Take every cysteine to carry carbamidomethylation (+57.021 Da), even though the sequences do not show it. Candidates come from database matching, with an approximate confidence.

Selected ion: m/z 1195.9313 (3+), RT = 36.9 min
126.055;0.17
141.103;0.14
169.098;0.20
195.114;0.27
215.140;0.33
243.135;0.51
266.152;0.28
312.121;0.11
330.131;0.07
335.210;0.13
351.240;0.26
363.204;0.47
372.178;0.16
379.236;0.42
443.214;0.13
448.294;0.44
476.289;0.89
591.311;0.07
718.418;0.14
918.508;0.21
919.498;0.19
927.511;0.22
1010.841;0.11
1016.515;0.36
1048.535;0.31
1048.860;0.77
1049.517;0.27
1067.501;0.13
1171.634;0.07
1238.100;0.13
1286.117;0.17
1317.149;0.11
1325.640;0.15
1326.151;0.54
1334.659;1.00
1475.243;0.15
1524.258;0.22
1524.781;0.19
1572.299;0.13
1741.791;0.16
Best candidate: LEEAPPPALPPPPRPVADKDTSNESSSGSATQNTK
Assignment confidence: good
Modifications: none | Precursor mass error: +3.5 ppm | Intensity explained: 56% | Taxon: Homo sapiens | Residues the ladder does not order: L1-E2, P7-L9, P11-D18, K19-E24, S25-A30, T31-K35
Peaks accounted for:
126.055;0.17 [unassigned]
141.103;0.14 [unassigned]
169.098;0.20 [unassigned]
195.114;0.27 [unassigned]
215.140;0.33 [a_2]
243.135;0.51 [b_2]
266.152;0.28 [int. APP]
312.121;0.11 [int. EEA-H2O]
330.131;0.07 [int. EEA]
335.210;0.13 [unassigned]
351.240;0.26 [unassigned]
363.204;0.47 [int. APPP]
372.178;0.16 [b_3]
379.236;0.42 [int. PPAL]
443.214;0.13 [b_4]
448.294;0.44 [unassigned]
476.289;0.89 [int. PPPAL]
591.311;0.07 [y_5]
718.418;0.14 [unassigned]
918.508;0.21 [b_9]
919.498;0.19 [unassigned]
927.511;0.22 [unassigned]
1010.841;0.11 [unassigned]
1016.515;0.36 [unassigned]
1048.535;0.31 [unassigned]
1048.860;0.77 [unassigned]
1049.517;0.27 [unassigned]
1067.501;0.13 [y_11]
1171.634;0.07 [unassigned]
1238.100;0.13 [unassigned]
1286.117;0.17 [y_25++]
1317.149;0.11 [unassigned]
1325.640;0.15 [y_26-H2O++]
1326.151;0.54 [y_26-NH3++]
1334.659;1.00 [y_26++]
1475.243;0.15 [y_29++]
1524.258;0.22 [unassigned]
1524.781;0.19 [unassigned]
1572.299;0.13 [y_31++]
1741.791;0.16 [y_17]

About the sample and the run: This one is from Homo sapiens. Digestion: trypsin. MS2 fragmentation method: HCD.